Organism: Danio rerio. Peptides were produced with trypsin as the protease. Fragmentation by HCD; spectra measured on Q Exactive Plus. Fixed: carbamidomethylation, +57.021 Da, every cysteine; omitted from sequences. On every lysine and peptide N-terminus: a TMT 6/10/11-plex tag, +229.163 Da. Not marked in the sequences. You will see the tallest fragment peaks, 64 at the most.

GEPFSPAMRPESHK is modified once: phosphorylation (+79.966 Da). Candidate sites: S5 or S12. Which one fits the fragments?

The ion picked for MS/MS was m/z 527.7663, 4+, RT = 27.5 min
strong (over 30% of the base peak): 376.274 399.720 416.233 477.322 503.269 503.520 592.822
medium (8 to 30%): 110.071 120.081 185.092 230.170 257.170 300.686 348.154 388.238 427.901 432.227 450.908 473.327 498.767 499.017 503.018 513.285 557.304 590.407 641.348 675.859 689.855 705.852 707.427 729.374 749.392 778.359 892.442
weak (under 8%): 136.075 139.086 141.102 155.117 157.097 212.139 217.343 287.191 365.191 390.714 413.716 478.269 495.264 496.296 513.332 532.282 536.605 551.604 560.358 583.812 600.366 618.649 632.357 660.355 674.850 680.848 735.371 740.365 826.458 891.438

So it is S5: GEPFS[Phospho]PAMRPESHK. S5 fits y9+++ at 427.901, y8++ at 592.822 and y9++ at 641.348; the alternative, S12, fails to.

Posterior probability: 99%
What each peak is: 376.274 (y1); 513.332 (y2); 257.170 (y2++); 600.366 (y3); 300.686 (y3++); 826.458 (y5); 557.304 (y7++); 592.822 (y8++); 641.348 (y9++); 427.901 (y9+++); 287.191 (b1); 416.233 (b2); 513.285 (b3); 660.355 (b4); 583.812 (y8-H2O++); 675.859 (y10-H3PO4++); 749.392 (y11-H3PO4++); 729.374 (b5-H3PO4); 705.852 (b11-H3PO4++); 388.238 (a2); 632.357 (a4); 503.269 (precursor-H3PO4++++); 110.071 (immonium H); 120.081 (immonium F); 230.170 (intact tag); 503.520 (precursor-H3PO4++++ iso1)